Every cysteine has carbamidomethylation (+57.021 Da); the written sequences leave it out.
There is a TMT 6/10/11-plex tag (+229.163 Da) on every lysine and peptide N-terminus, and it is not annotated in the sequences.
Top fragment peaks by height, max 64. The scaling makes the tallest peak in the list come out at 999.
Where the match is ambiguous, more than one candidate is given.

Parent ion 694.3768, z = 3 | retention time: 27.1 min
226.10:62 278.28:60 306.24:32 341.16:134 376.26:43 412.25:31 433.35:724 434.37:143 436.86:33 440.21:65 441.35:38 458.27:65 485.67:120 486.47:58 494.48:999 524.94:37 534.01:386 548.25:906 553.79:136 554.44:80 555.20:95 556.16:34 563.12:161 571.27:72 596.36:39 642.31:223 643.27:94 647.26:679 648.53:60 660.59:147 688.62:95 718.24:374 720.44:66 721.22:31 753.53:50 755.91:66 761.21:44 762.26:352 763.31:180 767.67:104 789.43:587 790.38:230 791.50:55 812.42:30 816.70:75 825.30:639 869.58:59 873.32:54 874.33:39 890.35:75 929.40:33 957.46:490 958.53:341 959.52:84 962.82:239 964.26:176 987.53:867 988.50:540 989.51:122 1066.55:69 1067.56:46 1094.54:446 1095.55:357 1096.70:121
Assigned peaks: y_7++ 494.48, y_3+ 548.25, y_7+ 987.53, y_2+ 433.35, y_4+ 647.26, b_13++ 825.30, b_5+ 789.43, y_7+ M+1 988.50, b_7+ 957.46, b_8+ 1094.54, b_11++ 718.24, b_8+ M+1 1095.55, y_5+ 762.26, b_7+ M+1 958.53, b_5+ M+1 790.38, b_4+ 642.31, y_5+ M+1 763.31, y_8++ 563.12, b_10++ 660.59, y_2+ M+1 434.37, y_8-H2O++ 553.79, y_7-NH3++ or y_7-H2O++ 485.67, b_12++ 767.67, parent-H2O+++ 688.62, b_4+ M+1 643.27, y_6+ 890.35, b_3+ 571.27, y_11++ 720.44, y_12++ 755.91, b_2-H2O+ 440.21, b_2+ 458.27, y_14++ 869.58, y_1+ 376.26, b_9++ 596.36, y_13++ 812.42
Match: NNLAFPAHPQDVDGK
How sure: 99%
Molecular formula: C87[13C]8H147N23[15N]2O27 | Mass error: -1.0 ppm | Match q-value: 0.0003 | Taxon: Homo sapiens | Neutral mass: 2080.109 Da | Stretches of unproven order: P6-A7

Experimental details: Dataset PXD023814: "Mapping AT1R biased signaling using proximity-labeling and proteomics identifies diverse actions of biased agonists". Species: Homo sapiens. Sample details: material: cells (streptavidin-enriched proximity-labeled proteins); genotype: doxycycline-inducible AT1R-APEX overexpression; extract: biotin-streptavidin enrichment; method: TMT multiplexed labeling, Orbitrap. Protein cleavage by trypsin. Which fragmentation method? CID. Expect fragment mass errors of up to 0.5 m/z.